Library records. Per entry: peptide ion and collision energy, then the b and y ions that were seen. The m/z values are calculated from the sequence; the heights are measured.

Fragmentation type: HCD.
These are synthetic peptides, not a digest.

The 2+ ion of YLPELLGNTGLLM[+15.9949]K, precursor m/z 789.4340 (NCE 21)
277.155 / 5.0 [b2+], 294.148 / 2.0 [y2+], 407.232 / 2.0 [y3+],
503.250 / 1.0 [b4+], 577.338 / 1.0 [y5+], 616.334 / 4.0 [b5+],
651.360 / 100.0 [y12++], 678.385 / 1.0 [y6+], 707.902 / 1.0 [y13++],
729.418 / 5.0 [b6+], 792.428 / 1.0 [y7+], 849.450 / 8.0 [y8+],
962.534 / 4.0 [y9+], 1075.618 / 1.0 [y10+], 1301.713 / 4.0 [y12+]

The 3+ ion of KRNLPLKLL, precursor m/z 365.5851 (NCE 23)
132.102 / 46.3 [y1+], 200.127 / 2.1 [b3++], 245.186 / 12.6 [y2+],
256.669 / 35.8 [b4++], 285.203 / 2.1 [b2+], 292.213 / 69.5 [y5++],
305.195 / 16.8 [b5++], 348.755 / 2.1 [y6++], 361.737 / 9.5 [b6++],
373.281 / 24.2 [y3+], 399.246 / 12.6 [b3+], 425.785 / 60.0 [b7++],
482.327 / 70.5 [b8++], 483.827 / 9.5 [y8++], 486.365 / 30.5 [y4+],
512.330 / 27.4 [b4+], 583.418 / 100.0 [y5+], 696.502 / 2.1 [y6+],
722.467 / 25.3 [b6+], 850.562 / 2.1 [b7+]

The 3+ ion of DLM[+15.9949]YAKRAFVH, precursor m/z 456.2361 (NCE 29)
156.077 / 100.0 [y1+], 229.118 / 20.0 [b2+], 255.145 / 7.0 [y2+],
315.180 / 2.0 [y5++], 376.154 / 8.0 [b3+], 379.227 / 6.0 [y6++],
402.214 / 1.0 [y3+], 414.746 / 21.0 [y7++], 447.729 / 1.0 [b7++],
496.277 / 71.0 [y8++], 556.781 / 1.0 [b9++], 569.795 / 84.0 [y9++],
606.316 / 3.0 [b10++], 626.337 / 3.0 [y10++], 629.352 / 2.0 [y5+],
757.447 / 3.0 [y6+], 828.484 / 4.0 [y7+]

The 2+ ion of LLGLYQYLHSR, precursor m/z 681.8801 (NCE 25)
175.119 / 5.0 [y1+], 227.175 / 26.0 [b2+], 262.151 / 19.0 [y2+],
284.197 / 43.0 [b3+], 397.281 / 14.0 [b4+], 399.210 / 28.0 [y3+],
402.212 / 2.0 [y6++], 483.743 / 13.0 [y7++], 512.294 / 18.0 [y4+],
540.285 / 12.0 [y8++], 560.344 / 7.0 [b5+], 568.796 / 100.0 [y9++],
625.338 / 37.0 [y10++], 675.357 / 35.0 [y5+], 688.403 / 6.0 [b6+],
803.416 / 43.0 [y6+], 851.466 / 6.0 [b7+], 964.550 / 4.0 [b8+],
966.479 / 69.0 [y7+], 1079.563 / 6.0 [y8+], 1101.609 / 8.0 [b9+],
1136.585 / 58.0 [y9+], 1188.641 / 2.0 [b10+], 1249.669 / 2.0 [y10+]